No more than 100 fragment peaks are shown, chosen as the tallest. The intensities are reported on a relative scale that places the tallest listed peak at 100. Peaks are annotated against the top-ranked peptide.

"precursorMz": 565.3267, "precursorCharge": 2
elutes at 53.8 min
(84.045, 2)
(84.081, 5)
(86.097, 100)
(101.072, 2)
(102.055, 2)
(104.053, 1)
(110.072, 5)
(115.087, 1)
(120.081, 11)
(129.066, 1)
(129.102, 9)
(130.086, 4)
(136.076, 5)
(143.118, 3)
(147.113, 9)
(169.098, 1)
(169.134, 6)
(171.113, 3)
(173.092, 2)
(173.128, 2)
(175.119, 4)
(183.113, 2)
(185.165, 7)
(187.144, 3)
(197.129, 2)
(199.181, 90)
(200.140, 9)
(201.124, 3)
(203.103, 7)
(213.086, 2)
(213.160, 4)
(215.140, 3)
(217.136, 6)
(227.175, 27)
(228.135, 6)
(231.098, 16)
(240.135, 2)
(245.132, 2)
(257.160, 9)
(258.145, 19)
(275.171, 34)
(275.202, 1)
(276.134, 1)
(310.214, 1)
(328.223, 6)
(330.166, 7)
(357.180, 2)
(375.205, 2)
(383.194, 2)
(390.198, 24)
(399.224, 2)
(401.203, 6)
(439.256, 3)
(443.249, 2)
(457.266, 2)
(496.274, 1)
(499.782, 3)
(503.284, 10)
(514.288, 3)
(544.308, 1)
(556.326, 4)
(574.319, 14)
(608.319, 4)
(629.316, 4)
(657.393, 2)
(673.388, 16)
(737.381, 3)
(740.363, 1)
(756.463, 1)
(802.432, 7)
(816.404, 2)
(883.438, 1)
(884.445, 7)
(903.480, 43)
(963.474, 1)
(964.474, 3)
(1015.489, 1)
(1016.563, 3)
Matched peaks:
147.113	y(1)
275.171	y(2)
390.198	y(3)
503.284	y(4)
574.319	y(5)
673.388	y(6)
802.432	y(7)
903.480	y(8)
1016.563	y(9)
227.175	b(2)
328.223	b(3)
457.266	b(4)
129.102	y(1)-18
130.086	y(1)-17
257.160	y(2)-18
258.145	y(2)-17
499.782	y(9)-18^2
310.214	b(3)-18
439.256	b(4)-18
199.181	a(2)
143.118	int VA-28
171.113	int VA
187.144	int IT-28
197.129	int IT-18
203.103	int TE-28
213.086	int TE-18
215.140	int IT
231.098	int TE
330.166	int TEV
357.180	int LDQ
399.224	int VALD
401.203	int TEVA
443.249	int ITEV
84.045	imm E-18
84.081	imm K-17
86.097	imm L/I
101.072	imm Q
102.055	imm E
First choice: LITEVALDQK
Match confidence: confident, 99%
Precursor mass error: -0.2 ppm
Matched intensity: 80%
Bond coverage: 9 of 9
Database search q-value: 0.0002
Probable second peptide in the scan: NIFVIGPDKK [z=2] - b(2) 228.135, b(3) 375.205, y(5) 544.308, y(6) 657.393, y(7) 756.463

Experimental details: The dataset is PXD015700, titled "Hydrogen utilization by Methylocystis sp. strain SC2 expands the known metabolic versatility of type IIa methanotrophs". The sample derives from Methylocystis hydrogenophila. The sample: strain: SC2; material: cells. The protein sample was treated with trypsin for digestion. Which instrument? Q Exactive.